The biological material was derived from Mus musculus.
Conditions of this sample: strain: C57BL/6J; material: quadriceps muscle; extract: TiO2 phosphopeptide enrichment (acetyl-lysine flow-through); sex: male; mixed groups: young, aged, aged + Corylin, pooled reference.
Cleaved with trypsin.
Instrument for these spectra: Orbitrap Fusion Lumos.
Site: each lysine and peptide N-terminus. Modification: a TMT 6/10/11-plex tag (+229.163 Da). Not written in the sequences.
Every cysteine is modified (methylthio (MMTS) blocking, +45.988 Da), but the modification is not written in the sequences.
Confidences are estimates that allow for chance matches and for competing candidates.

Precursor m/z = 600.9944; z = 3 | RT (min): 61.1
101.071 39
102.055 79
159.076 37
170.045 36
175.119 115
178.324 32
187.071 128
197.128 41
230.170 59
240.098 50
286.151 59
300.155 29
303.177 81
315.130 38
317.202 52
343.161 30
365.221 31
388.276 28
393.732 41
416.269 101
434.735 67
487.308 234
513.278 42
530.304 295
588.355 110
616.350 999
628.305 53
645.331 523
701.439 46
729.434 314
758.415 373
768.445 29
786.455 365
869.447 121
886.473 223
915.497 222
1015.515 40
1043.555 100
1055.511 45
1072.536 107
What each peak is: y1+ +R 175.119; y2+ +Q 303.177; y4+ +NL 530.304; y5+ +D 645.331; y6+ +I 758.415; y7+ +Q 886.473; y8+ +E 1015.515; y9+ +G 1072.536; b1+ +S 317.202; b2+ +V 416.269; b3+ +A 487.308; b4+ +E 616.350; b5+ +L 729.434; b6+ +G 786.455; b7+ +E 915.497; b8+ +Q 1043.555; y2-NH3+ 286.151; y4-NH3+ 513.278; y5-NH3+ 628.305; y7-NH3+ 869.447; y7-H2O++ 434.735; y9-NH3+ 1055.511; b6-H2O+ 768.445; a2+ 388.276; a4+ 588.355; a5+ 701.439; internal-GE-CO 159.076; internal-GE 187.071; internal-VAE 300.155; internal-GEQ 315.130; internal-IDN 343.161; imm. Q 101.071; imm. E 102.055; whole tag 230.170
Assignment: SVAELGEQIDNLQR (0.99)
Chemical formula: C73[13C]4H130N21[15N]O27
Calculated monoisotopic mass: 1799.9580 Da
Backbone bonds with an ion: 12 of 13
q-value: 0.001
Precursor neutral mass: 1799.961 Da
Residues whose order the peaks leave open: N11-L12